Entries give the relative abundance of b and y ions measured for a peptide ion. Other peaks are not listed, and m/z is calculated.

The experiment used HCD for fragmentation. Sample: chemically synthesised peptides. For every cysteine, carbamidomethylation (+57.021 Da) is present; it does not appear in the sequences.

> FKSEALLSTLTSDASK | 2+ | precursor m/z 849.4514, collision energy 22
147.1128  7.2 = y(1);
234.1448  12.0 = y(2);
276.1707  71.1 = b(2);
305.1819  19.3 = y(3);
363.2027  10.8 = b(3);
420.2089  7.2 = y(4);
492.2453  14.5 = b(4);
507.2409  15.7 = y(5);
563.2824  24.1 = b(5);
608.2886  26.5 = y(6);
676.3665  53.0 = b(6);
721.3727  19.3 = y(7);
775.9172  14.5 = y(15)(2+);
789.4505  73.5 = b(7);
822.4203  32.5 = y(8);
876.4825  20.5 = b(8);
909.4524  100.0 = y(9);
977.5302  8.4 = b(9);
1022.5364  65.0 = y(10);
1090.6143  10.8 = b(10);
1135.6205  33.7 = y(11);
1191.6620  7.2 = b(11);
1206.6576  20.5 = y(12);
1278.6940  2.4 = b(12);
1335.7002  9.6 = y(13);
1393.7209  10.8 = b(13);
1422.7322  62.6 = y(14);
1464.7581  3.6 = b(14);
1551.7900  4.8 = b(15)

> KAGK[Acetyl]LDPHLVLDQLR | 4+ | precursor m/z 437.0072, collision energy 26
175.1190  27.0 = y(1);
288.2030  53.0 = y(2);
328.1923  4.0 = b(6)(2+);
416.2616  51.0 = y(3);
427.2664  39.0 = b(4);
445.2481  74.0 = b(8)(2+);
497.2956  16.0 = y(8)(2+);
501.7902  95.0 = b(9)(2+);
531.2885  57.0 = y(4);
545.8220  33.0 = y(9)(2+);
551.3244  100.0 = b(10)(2+);
607.8664  15.0 = b(11)(2+);
644.3726  16.0 = y(5);
655.3774  69.0 = b(6);
665.3799  24.0 = b(12)(2+);
743.4410  6.0 = y(6);
856.5251  5.0 = y(7);
889.4890  5.0 = b(8)

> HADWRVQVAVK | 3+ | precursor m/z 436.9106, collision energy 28
147.1128  28.0 = y(1);
209.1033  16.0 = b(2);
246.1812  6.0 = y(2);
317.2183  3.0 = y(3);
324.1302  42.0 = b(3);
333.6590  1.0 = b(5)(2+);
447.2225  22.0 = b(7)(2+);
493.3007  100.0 = y(8)(2+);
496.7567  33.0 = b(8)(2+);
532.2752  88.0 = b(9)(2+);
550.8142  10.0 = y(9)(2+);
581.8094  27.0 = b(10)(2+);
586.3328  25.0 = y(10)(2+);
643.4138  1.0 = y(6);
1063.5432  7.0 = b(9)

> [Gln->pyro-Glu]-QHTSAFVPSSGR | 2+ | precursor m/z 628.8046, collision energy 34
175.1190  4.0 = y(1);
232.1404  2.0 = y(2);
249.0982  45.0 = b(2);
319.1725  2.0 = y(3);
350.1459  31.0 = b(3);
406.2045  4.0 = y(4);
437.1779  14.0 = b(4);
503.2572  100.0 = y(5);
508.2150  26.0 = b(5);
602.3256  25.0 = y(6);
655.2834  13.0 = b(6);
749.3940  35.0 = y(7);
754.3519  2.0 = b(7);
820.4312  17.0 = y(8);
907.4632  20.0 = y(9);
1008.5109  16.0 = y(10)

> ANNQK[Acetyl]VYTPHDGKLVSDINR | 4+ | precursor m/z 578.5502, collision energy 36
175.1190  12.0 = y(1);
186.0873  21.0 = b(2);
289.1619  6.0 = y(2);
300.1302  6.0 = b(3);
402.2459  38.0 = y(3);
418.5581  13.0 = y(11)(3+);
428.1888  2.0 = b(4);
450.9090  20.0 = y(12)(3+);
484.5916  4.0 = y(13)(3+);
499.2478  1.0 = b(13)(3+);
501.2906  2.0 = y(9)(2+);
517.2729  18.0 = y(4);
538.9460  1.0 = y(14)(3+);
558.8040  9.0 = y(10)(2+);
571.9688  2.0 = y(15)(3+);
598.2944  4.0 = b(5);
604.3049  77.0 = y(5);
627.3335  47.0 = y(11)(2+);
675.8599  100.0 = y(12)(2+);
703.3734  39.0 = y(6);
709.3712  2.0 = y(18)(3+);
726.3837  15.0 = y(13)(2+);
807.9153  33.0 = y(14)(2+);
816.4574  30.0 = y(7);
857.4496  18.0 = y(15)(2+);
942.5023  6.0 = y(16)(2+);
944.5524  6.0 = y(8);
1001.5738  24.0 = y(9);
1116.6007  24.0 = y(10);
1253.6597  5.0 = y(11);
1350.7124  6.0 = y(12)

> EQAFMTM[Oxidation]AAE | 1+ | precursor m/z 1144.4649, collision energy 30
258.1085  29.1 = b(2);
329.1456  100.0 = b(3);
437.1701  32.7 = y(4);
476.2140  45.5 = b(4);
538.2177  49.1 = y(5);
607.2545  25.5 = b(5);
669.2582  34.5 = y(6);
708.3021  20.0 = b(6);
855.3375  14.6 = b(7)

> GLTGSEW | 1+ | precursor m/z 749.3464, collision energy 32
171.1128  36.4 = b(2);
205.0972  100.0 = y(1);
272.1605  33.8 = b(3);
334.1397  16.9 = y(2);
416.2140  27.3 = b(5);
545.2566  18.2 = b(6);
579.2409  29.9 = y(5)

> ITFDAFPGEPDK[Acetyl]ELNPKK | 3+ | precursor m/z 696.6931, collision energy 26
147.1128  2.0 = y(1);
215.1390  19.0 = b(2);
372.2605  7.0 = y(3);
477.2344  2.0 = b(4);
486.3035  2.0 = y(4);
548.2715  2.0 = b(5);
555.8113  14.0 = y(9)(2+);
599.3875  2.0 = y(5);
648.8433  2.0 = y(11)(2+);
695.3399  2.0 = b(6);
697.3698  100.0 = y(12)(2+);
728.4301  2.0 = y(6);
770.9039  23.0 = y(13)(2+);
806.4225  9.0 = y(14)(2+);
863.9360  12.0 = y(15)(2+);
898.5356  4.0 = y(7);
937.4702  25.0 = y(16)(2+);
987.9940  9.0 = y(17)(2+);
1013.5626  1.0 = y(8);
1110.6154  19.0 = y(9);
1239.6580  1.0 = y(10);
1296.6794  3.0 = y(11);
1393.7322  17.0 = y(12)

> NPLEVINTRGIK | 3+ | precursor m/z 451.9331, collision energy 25
147.1128  5.3 = y(1);
212.1030  6.3 = b(2);
325.1870  7.4 = b(3);
344.7086  5.3 = y(6)(2+);
401.2507  48.4 = y(7)(2+);
450.7849  32.6 = y(8)(2+);
454.2296  2.1 = b(4);
515.3062  100.0 = y(9)(2+);
553.2980  1.1 = b(5);
571.8482  50.5 = y(10)(2+);
574.3671  2.1 = y(5);
620.3746  23.2 = y(11)(2+);
688.4100  8.4 = y(6);
801.4941  5.3 = y(7);
900.5625  3.2 = y(8);
1029.6051  1.1 = y(9)

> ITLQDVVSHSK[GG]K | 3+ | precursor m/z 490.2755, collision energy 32
147.1128  16.0 = y(1);
215.1390  67.0 = b(2);
307.1745  4.0 = y(4)(2+);
350.6905  8.0 = y(5)(2+);
389.2507  12.0 = y(2);
400.2247  11.0 = y(6)(2+);
449.7589  6.0 = y(7)(2+);
476.2827  33.0 = y(3);
507.2724  31.0 = y(8)(2+);
571.3086  57.0 = b(5);
613.3416  28.0 = y(4);
627.8437  100.0 = y(10)(2+);
678.3675  84.0 = y(11)(2+);
700.3737  83.0 = y(5);
799.4421  64.0 = y(6);
898.5105  31.0 = y(7);
1013.5374  75.0 = y(8);
1141.5961  22.0 = y(9)

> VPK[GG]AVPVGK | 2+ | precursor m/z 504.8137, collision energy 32
147.1128  5.0 = y(1);
197.1284  3.0 = b(2);
204.1343  21.0 = y(2);
303.2027  2.0 = y(3);
353.7159  2.0 = b(6)(2+);
400.2554  18.0 = y(4);
406.7531  2.0 = y(7)(2+);
439.2664  7.0 = b(3);
455.2794  100.0 = y(8)(2+);
499.3239  2.0 = y(5);
510.3035  15.0 = b(4);
570.3610  5.0 = y(6);
609.3719  9.0 = b(5);
706.4246  6.0 = b(6);
805.4930  2.0 = b(7);
812.4988  4.0 = y(7);
909.5516  3.0 = y(8)